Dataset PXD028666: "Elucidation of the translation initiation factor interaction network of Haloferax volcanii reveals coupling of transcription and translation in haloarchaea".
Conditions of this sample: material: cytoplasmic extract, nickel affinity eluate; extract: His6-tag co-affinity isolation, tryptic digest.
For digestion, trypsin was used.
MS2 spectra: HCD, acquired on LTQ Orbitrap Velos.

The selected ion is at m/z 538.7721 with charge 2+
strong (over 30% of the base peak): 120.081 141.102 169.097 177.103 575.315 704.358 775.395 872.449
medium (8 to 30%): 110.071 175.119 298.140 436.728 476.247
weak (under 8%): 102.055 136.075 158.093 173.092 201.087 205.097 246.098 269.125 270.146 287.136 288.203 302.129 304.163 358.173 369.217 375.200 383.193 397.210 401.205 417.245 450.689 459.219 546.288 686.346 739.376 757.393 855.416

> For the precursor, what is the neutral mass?
Multiplying (m/z − 1.00728) by 2 gives a neutral mass of 1075.530 Da.

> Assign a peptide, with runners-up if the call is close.
1) GFPAEVTAER: secure, 99%

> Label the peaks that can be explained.
* 102.055 = E immonium
* 120.081 = F immonium
* 141.102 = internal-PA-CO
* 158.093 = y1-NH3
* 169.097 = internal-PA
* 173.092 = internal-TA
* 175.119 = y1
* 177.103 = a2
* 201.087 = internal-AE
* 205.097 = b2
* 287.136 = y2-NH3
* 298.140 = internal-PAE
* 304.163 = y2
* 358.173 = y3-NH3
* 375.200 = y3
* 397.210 = internal-PAEV
* 401.205 = internal-AEVT
* 436.728 = y8^2
* 459.219 = y4-NH3
* 476.247 = y4
* 575.315 = y5
* 686.346 = y6-H2O
* 704.358 = y6
* 775.395 = y7
* 855.416 = y8-NH3
* 872.449 = y8

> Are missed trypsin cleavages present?
It has none.

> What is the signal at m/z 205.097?
Identity of m/z 205.097: b2 - the first 2 residues (GF), charge 1+.